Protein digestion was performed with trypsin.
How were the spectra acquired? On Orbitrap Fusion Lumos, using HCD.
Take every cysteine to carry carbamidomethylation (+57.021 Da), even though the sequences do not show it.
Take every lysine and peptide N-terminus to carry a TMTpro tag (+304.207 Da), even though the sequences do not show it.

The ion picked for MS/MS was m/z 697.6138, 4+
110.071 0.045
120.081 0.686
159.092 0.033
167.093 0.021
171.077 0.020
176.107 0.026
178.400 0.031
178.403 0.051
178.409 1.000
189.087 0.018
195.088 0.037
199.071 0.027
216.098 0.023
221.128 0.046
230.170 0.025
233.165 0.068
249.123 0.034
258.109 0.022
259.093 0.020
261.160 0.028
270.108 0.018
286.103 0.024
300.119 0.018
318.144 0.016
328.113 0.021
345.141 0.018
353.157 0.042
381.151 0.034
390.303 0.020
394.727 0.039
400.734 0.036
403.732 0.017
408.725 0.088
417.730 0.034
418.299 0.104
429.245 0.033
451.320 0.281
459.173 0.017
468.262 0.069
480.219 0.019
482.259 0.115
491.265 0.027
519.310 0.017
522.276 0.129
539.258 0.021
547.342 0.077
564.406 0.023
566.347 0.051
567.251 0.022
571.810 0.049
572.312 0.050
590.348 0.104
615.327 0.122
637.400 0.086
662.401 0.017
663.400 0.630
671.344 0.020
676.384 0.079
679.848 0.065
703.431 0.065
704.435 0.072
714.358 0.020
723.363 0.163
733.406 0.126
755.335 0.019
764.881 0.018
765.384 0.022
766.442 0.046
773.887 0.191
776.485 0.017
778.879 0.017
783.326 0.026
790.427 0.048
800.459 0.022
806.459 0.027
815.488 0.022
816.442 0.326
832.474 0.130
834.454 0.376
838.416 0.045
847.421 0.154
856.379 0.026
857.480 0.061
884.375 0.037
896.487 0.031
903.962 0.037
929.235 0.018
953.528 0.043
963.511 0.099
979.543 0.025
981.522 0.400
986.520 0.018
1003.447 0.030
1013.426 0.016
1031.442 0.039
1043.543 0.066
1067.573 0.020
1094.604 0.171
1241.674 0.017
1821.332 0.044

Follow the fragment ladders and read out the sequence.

The precursor ion (m/z 697.6138, charge 4+) has a neutral mass of 2786.426 Da.

Series: y; read from: C-terminus; start: water plus a proton (19.018):
y1 451.320: +432.302 = K(+304.21)
y2 566.347: +115.027 = D
y3 663.400: +97.053 = P
y4 800.459: +137.059 = H
y5 857.480: +57.021 = G
y6 986.520: +129.040 = E
y7 1043.543: +57.023 = G
The last y ion falls 1743.89 short of MH+, which corresponds to a stretch of undetermined residues

b ladder as read from the N-terminus, with a proton (1.007) as the base:
b1 418.299: +417.292 = L/I with the terminal +304.21
b2 547.342: +129.043 = E
b3 676.384: +129.042 = E
b4 733.406: +57.022 = G
b5 834.454: +101.048 = T
b6 981.522: +147.068 = F
b7 1094.604: +113.082 = L/I
b8 1241.674: +147.070 = F

Across the two ladders, b 1241.674 to the complement of y 1043.543: 503.22 = a stretch of undetermined residues

Together the steps give LEEGTFLF{503.22}GEGHPDK, with each open stretch written as its mass. I and L are not distinguished.

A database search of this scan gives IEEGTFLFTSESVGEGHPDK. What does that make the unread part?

TSESV weighs 503.223, for the gap of 503.22.
Whole peptide: calculated 2786.426 Da, measured 2786.426.

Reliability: confident
Fragment matches: 110.071 is immonium H; 120.081 is immonium F; 167.093 is int. GH-CO; 171.077 is int. TS-H2O; 189.087 is int. TS; 195.088 is int. GH; 221.128 is int. TF-CO; 233.165 is int. FL-CO; 249.123 is int. TF; 259.093 is int. EE; 261.160 is int. FL; 381.151 is int. GEGH; 390.303 is a(1)+; 400.734 is y(4)++; 418.299 is b(1)+; 429.245 is y(5)++; 451.320 is y(1)+; 522.276 is y(7)++; 547.342 is b(2)+; 566.347 is y(2)+; 571.810 is y(8)++; 572.312 is y(8)++ 13C; 615.327 is y(9)++; 663.400 is y(3)+; 676.384 is b(3)+; 679.848 is y(10)++; 714.358 is y(11)-H2O++; 723.363 is y(11)++; 733.406 is b(4)+; 764.881 is y(12)-H2O++; 765.384 is y(12)-H2O++ 13C; 773.887 is y(12)++; 800.459 is y(4)+; 806.459 is a(5)+; 816.442 is b(5)-H2O+; 834.454 is b(5)+; 838.416 is y(13)-H2O++; 847.421 is y(13)++; 857.480 is y(5)+; 903.962 is y(14)++; 953.528 is a(6)+; 963.511 is b(6)-H2O+; 981.522 is b(6)+; 986.520 is y(6)+; 1043.543 is y(7)+; 1094.604 is b(7)+; 1241.674 is b(8)+